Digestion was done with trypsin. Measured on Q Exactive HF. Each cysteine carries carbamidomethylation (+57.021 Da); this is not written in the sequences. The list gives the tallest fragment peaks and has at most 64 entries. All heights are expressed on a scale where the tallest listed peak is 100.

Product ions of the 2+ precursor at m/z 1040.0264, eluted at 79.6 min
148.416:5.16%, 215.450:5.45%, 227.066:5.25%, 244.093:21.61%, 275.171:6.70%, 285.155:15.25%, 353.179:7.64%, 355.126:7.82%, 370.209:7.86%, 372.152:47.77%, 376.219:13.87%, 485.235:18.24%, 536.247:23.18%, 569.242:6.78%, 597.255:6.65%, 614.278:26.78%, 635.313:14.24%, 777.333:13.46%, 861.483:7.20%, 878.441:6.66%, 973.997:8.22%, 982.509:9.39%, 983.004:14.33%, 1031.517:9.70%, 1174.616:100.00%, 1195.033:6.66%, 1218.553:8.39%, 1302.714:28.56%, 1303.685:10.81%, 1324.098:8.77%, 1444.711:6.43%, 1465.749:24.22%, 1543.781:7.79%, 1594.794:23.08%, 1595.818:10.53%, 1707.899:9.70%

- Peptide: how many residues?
  18 residues long.

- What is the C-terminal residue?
  Lysine, written K.

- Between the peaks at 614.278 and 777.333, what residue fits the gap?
  The two peaks differ by 163.055; this matches tyrosine (Y), residue mass 163.063.

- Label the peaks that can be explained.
  y3 (275.171) | y4 (376.219) | y5 (536.247) | y6 (635.313) | y8 (861.483) | y11 (1174.616) | y12 (1302.714) | y13 (1465.749) | y14 (1594.794) | y15 (1707.899) | y17^2+ (982.509) | b2 (244.093) | b3 (372.152) | b4 (485.235) | b5 (614.278) | b6 (777.333) | b10 (1218.553) | b12 (1444.711) | b13 (1543.781) | y17-NH3^2+ (973.997) | b2-NH3 (227.066) | b3-NH3 (355.126) | b5-NH3 (597.255) | precursor-NH3^2+ (1031.517) | internal QQI (370.209) | y17^2+ 13C (983.004)

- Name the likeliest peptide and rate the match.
  DQQIEYKPSEIIVCTGAK, 0.99